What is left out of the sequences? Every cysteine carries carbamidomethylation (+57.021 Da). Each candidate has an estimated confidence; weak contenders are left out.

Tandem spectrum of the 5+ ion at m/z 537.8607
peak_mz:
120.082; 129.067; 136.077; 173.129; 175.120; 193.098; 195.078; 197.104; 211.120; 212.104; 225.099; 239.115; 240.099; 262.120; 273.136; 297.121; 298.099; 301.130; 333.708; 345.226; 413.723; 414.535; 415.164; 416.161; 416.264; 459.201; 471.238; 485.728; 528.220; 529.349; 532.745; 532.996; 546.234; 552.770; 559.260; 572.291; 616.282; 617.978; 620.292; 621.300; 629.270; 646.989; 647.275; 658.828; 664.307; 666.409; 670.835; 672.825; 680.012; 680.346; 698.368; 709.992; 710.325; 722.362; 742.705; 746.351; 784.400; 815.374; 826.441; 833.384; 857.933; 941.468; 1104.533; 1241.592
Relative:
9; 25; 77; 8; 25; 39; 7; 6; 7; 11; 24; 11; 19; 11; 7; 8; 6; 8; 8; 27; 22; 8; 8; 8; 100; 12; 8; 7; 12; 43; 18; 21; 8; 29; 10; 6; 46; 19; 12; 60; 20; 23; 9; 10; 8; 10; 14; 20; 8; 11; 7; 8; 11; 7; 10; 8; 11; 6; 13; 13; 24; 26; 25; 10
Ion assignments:
ion	m/z
imm(F)	120.08
imm(Y)	136.08
y1	175.12
int(SH-CO)	197.10
a2	212.10
int(SH)	225.10
b2	240.10
int(FN)	262.12
int(HY-CO)	273.14
b3	297.12
int(CH)	298.10
int(HY)	301.13
y6²⁺	333.71
y3	345.23
y7²⁺	413.72
y10³⁺	414.54
int(HYD)	416.16
y4	416.26
y8²⁺	471.24
y5	529.35
y9²⁺	552.77
y14³⁺	572.29
y15³⁺	617.98
y10²⁺	621.30
y16³⁺	646.99
b12-H2O²⁺	664.31
y6	666.41
y11²⁺	670.84
y17³⁺	680.01
y17³⁺+i	680.35
y19³⁺	742.71
y13²⁺	784.40
y7	826.44
y14²⁺	857.93
y8	941.47
y9	1104.53
y10	1241.59
Potential peptides:
1. (-17.03)-QQGYSTVSHFNIVHYDCHLAAVR: high
Theoretical neutral mass: 2684.2554 Da | Precursor mass error: +4.4 ppm | Matched intensity: 67% | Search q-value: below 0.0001 | Precursor neutral mass: 2684.267 Da

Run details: Protease for the digest: trypsin. Setup: Orbitrap Exploris 480, HCD.